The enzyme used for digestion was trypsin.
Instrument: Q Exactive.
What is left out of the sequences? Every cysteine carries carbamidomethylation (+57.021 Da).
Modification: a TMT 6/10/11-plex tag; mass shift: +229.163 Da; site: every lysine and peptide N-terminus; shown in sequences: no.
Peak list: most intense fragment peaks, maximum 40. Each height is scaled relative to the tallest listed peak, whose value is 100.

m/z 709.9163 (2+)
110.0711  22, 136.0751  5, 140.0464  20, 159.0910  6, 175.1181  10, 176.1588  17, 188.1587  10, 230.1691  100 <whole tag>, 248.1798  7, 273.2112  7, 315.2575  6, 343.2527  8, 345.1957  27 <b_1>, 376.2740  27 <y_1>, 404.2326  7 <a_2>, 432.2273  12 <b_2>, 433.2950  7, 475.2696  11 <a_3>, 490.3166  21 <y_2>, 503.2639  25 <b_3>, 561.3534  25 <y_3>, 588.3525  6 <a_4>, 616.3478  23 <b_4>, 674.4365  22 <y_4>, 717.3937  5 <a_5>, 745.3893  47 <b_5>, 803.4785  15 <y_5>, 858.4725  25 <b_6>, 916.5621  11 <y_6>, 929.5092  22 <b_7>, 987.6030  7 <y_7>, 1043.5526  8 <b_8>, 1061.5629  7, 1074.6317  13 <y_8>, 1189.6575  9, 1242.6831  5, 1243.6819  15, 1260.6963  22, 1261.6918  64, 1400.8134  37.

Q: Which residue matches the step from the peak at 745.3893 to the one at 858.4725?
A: The gap comes to 113.0832. The residue that fits is leucine or isoleucine (L/I), residue mass 113.0841.

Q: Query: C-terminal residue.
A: K (lysine).

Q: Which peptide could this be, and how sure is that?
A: DSALELANK
Conf.: firm, 99%

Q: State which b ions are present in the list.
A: b1, b2, b3, b4, b5, b6, b7 and b8.

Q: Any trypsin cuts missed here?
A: None.

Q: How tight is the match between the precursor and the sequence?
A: From the calculated m/z, 709.9164, an error of -0.1 ppm follows.

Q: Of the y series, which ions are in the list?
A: y1, y2, y3, y4, y5, y6, y7 and y8.